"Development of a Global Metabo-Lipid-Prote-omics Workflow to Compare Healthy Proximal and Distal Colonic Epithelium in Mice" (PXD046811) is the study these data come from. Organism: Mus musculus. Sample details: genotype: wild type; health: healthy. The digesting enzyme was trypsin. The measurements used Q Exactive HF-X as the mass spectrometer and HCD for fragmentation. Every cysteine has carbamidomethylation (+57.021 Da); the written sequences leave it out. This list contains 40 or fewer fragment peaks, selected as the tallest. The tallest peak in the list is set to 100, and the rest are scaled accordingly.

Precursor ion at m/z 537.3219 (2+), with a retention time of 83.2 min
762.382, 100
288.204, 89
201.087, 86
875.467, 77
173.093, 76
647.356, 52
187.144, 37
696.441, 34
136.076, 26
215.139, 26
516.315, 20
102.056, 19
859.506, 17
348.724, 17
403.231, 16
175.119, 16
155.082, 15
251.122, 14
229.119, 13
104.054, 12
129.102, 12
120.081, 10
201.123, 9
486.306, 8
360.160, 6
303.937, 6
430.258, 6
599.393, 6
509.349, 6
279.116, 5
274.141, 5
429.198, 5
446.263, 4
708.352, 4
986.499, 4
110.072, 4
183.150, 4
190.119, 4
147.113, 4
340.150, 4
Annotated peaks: 136.076 [immonium Y], 175.119 [y(1)], 187.144 [a(2)], 215.139 [b(2)], 348.724 [y(6)^2], 430.258 [y(7)^2], 486.306 [y(4)], 599.393 [y(5)], 696.441 [y(6)], 859.506 [y(7)]
Possible identities: {"TIYPLTLPR": 0.99}
Molecular formula: C51H84N12O13; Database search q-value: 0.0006; Precursor neutral mass: 1072.629 Da; Specificity: one end was not made by the enzyme; Residues whose order the peaks leave open: T1-I2, T6-P8